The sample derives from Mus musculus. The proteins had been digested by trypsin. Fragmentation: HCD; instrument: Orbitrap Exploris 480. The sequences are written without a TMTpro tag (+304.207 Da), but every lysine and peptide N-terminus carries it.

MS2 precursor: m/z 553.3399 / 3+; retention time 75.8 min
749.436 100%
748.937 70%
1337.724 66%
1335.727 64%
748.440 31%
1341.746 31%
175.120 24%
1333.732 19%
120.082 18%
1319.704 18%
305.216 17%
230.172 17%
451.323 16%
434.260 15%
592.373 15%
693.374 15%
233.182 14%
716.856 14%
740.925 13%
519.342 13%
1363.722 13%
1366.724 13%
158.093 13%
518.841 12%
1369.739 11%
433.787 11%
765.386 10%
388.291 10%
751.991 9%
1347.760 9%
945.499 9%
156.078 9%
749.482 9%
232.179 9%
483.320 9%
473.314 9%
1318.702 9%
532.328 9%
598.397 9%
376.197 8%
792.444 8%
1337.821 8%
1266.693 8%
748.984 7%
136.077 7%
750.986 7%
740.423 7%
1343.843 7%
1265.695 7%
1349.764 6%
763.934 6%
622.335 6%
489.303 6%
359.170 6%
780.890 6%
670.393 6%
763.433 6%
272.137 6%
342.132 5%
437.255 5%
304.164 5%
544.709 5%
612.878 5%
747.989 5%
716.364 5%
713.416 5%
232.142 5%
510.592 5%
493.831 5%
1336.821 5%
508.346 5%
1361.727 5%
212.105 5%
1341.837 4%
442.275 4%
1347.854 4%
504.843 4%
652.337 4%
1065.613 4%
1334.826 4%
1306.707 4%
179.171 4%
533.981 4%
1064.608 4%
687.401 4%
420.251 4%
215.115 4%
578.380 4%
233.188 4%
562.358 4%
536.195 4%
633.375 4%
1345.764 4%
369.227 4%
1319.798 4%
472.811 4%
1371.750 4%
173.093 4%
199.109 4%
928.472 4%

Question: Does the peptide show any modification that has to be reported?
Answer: The answer is no.

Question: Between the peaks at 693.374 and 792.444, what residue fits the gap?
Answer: Here the gap is 99.070, a match for valine (V) with its residue mass of 99.068.

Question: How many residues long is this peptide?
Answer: 10 residues in total.

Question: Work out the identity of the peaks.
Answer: 175.12 y1+ +R, 232.14 y2+ +G, 376.20 y4+ +SG, 622.34 y6+ +FV, 693.37 y7+ +A, 792.44 y8+ +V, 612.88 y9++ +K, 434.26 b1+ +E, 433.79 b2++ +K, 483.32 b3++ +V, 518.84 b4++ +A, 592.37 b5++ +F, 158.09 y1-NH3+, 215.12 y2-NH3+, 272.14 y3-NH3+, 359.17 y4-NH3+, 120.08 immonium F, 305.22 cleaved tag, 519.34 b4++ isotope

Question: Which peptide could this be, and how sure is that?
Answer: EKVAFVSGGR
Match confidence: firm
Lower-ranked matches: -

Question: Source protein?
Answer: Kalirin (Kalrn, A2CG49), residues 23 to 32.

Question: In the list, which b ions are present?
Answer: b1, b2, b3, b4 and b5.

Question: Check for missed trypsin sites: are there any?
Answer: Number missed: 1, directly after K2.

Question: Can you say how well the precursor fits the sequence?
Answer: Theoretical m/z = 553.3342, thus error = +10.3 ppm.